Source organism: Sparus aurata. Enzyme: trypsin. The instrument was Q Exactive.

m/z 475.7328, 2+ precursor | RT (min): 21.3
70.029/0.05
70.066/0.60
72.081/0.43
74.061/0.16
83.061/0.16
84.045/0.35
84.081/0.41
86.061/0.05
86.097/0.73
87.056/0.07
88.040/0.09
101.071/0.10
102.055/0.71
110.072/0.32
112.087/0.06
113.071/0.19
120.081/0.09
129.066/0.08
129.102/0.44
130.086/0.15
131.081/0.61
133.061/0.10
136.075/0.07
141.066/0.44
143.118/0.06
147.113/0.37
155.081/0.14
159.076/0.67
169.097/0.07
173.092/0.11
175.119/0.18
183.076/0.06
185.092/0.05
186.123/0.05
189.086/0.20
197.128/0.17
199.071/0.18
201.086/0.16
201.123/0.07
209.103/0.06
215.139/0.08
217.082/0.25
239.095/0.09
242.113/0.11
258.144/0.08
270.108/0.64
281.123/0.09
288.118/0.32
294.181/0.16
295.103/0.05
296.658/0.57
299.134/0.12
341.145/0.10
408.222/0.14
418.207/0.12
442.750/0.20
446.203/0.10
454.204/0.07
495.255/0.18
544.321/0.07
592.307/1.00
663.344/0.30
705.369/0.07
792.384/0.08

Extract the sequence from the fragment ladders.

The 2+ precursor ion, m/z 475.7328, has neutral mass 949.451 Da.

The y ladder begins at 19.018 (water plus a proton) and is read from the C-terminus:
y1 147.113: +128.095 = K
y2 294.181: +147.068 = F
y3 408.222: +114.041 = N
y4 495.255: +87.033 = S
y5 592.307: +97.052 = P
y6 663.344: +71.037 = A
y7 792.384: +129.040 = E
Going from the last y ion to the whole peptide (MH+): 158.07 = possibly A + S, or G + T (order not shown)

In the b series, reading runs from the N-terminus and begins at a proton (1.007):
b2 159.076: +158.069 = possibly A + S, or G + T (order not shown)
b3 288.118: +129.042 = E

Result: (158.069 Da)EAPSNFK, incomplete where a mass is shown.

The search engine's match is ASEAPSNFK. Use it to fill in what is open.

158.069 = AS (calculated 158.069)
The whole peptide comes to 949.451 Da, against 949.451 measured.

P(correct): 99%
Fragment ions: 147.113: y_1, 294.181: y_2, 408.222: y_3, 495.255: y_4, 592.307: y_5, 296.658: y_5++, 663.344: y_6, 792.384: y_7, 159.076: b_2, 288.118: b_3, 129.102: y_1-H2O, 130.086: y_1-NH3, 141.066: b_2-H2O, 270.108: b_3-H2O, 341.145: b_4-H2O, 131.081: a_2, 169.097: int AP, 173.092: int EA-CO, 183.076: int EA-H2O, 185.092: int PS, 189.086: int SE-CO, 199.071: int SE-H2O, 201.086: int EA, 217.082: int SE, 281.123: int PSN-H2O, 299.134: int PSN, 446.203: int PSNF, 70.066: immonium P, 84.045: immonium E-H2O, 84.081: immonium K-NH3, 87.056: immonium N, 102.055: immonium E, 120.081: immonium F